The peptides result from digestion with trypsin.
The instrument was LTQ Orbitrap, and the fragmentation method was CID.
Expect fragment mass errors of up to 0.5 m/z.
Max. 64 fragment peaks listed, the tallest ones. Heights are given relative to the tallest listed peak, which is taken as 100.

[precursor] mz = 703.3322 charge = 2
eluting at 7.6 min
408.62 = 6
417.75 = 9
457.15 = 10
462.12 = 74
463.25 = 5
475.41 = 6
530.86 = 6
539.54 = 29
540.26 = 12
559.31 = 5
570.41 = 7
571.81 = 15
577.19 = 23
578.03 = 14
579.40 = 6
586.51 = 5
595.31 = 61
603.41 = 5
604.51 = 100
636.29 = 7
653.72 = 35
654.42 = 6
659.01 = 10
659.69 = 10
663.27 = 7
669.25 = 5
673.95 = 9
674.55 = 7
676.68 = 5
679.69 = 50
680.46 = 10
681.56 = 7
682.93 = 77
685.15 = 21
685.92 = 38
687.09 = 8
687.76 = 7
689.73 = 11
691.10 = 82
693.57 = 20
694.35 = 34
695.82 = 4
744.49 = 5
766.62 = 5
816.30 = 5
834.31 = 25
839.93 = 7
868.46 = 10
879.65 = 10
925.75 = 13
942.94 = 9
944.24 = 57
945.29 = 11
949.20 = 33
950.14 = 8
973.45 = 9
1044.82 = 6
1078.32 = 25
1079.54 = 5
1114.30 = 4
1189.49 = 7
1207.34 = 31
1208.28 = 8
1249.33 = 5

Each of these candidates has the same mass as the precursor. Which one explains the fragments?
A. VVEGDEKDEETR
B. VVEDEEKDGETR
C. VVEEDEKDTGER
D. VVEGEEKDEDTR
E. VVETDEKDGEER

Answer: C

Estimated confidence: 99%
Assigned peaks: y10^2 (604.51), y4 (462.12), b8 (944.24), y11^2 (653.72), precursor-H2O^2 (694.35), y8 (949.20), y10 (1207.34), y9^2 (539.54), y9 (1078.32), y7 (834.31), y5 (577.19), b8 M+1 (945.29), b4 (457.15), y7^2 (417.75), y8 M+1 (950.14), y10 M+1 (1208.28), y10-H2O (1189.49), y7-H2O (816.30), y4 M+1 (463.25)